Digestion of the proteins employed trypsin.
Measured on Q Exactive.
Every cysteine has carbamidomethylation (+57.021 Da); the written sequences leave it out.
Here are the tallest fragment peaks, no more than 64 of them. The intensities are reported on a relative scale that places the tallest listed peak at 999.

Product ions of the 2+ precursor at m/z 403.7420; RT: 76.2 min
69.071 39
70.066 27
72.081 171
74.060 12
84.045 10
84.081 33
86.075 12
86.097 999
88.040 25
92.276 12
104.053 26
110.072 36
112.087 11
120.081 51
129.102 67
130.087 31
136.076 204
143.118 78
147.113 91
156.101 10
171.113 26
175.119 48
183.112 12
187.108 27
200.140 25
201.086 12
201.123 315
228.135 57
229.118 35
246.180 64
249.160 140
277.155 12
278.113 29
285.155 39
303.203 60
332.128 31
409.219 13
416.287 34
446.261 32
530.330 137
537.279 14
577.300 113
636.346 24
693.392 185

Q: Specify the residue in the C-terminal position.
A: Lysine, K.

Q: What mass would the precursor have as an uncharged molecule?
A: 805.469 Da = 2 × (m/z − 1.00728).

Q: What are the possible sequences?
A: IYNIGVK (high, 99%)

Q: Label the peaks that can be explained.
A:
- 72.08: immonium V
- 84.08: immonium K-NH3
- 86.10: immonium L/I
- 129.10: y1-H2O
- 130.09: y1-NH3
- 136.08: immonium Y
- 143.12: internal IG-CO
- 147.11: y1
- 171.11: internal IG
- 200.14: internal NI-CO
- 228.14: internal NI
- 246.18: y2
- 249.16: a2
- 277.16: b2
- 278.11: internal YN
- 285.16: internal NIG
- 303.20: y3
- 416.29: y4
- 530.33: y5
- 693.39: y6

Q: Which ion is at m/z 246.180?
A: The peak at m/z 246.180 comes from y2, that is, the last 2 residues (VK), charge 1+.

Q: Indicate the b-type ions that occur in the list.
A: b2.